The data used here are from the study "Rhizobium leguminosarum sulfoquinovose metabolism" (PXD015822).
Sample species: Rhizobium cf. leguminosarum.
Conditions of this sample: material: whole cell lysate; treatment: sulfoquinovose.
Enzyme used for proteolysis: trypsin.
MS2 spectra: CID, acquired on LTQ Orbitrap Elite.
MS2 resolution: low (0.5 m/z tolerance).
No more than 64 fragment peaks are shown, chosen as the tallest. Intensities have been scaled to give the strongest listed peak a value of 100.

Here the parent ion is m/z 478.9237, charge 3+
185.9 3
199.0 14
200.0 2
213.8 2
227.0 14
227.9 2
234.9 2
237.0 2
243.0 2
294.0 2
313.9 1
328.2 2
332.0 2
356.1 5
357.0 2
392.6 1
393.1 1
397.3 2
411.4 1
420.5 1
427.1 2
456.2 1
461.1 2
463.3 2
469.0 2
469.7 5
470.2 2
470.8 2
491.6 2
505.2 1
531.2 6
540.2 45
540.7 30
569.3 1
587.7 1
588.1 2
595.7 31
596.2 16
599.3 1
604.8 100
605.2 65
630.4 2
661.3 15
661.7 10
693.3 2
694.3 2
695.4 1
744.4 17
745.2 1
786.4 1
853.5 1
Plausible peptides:
1. LLEPAAEALAHGDK	near certain, 99%
Elemental formula: C63H103N17O21; Calculated monoisotopic mass: 1433.7514 Da; Mass error: -1.5 ppm; Bond coverage: 3 of 13; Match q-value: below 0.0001; Protein match: Mannitol dehydrogenase family protein (HLI17_30015, A0A7Y2W8K2); Residues whose order the peaks leave open: P4-K14
Ions assigned: 540.2 [y11^2] | 604.8 [y12^2 +E] | 661.3 [y13^2 +L] | 227.0 [b2 +LL] | 694.3 [y7-NH3] | 531.2 [y11-H2O^2] | 595.7 [y12-H2O^2] | 199.0 [a2]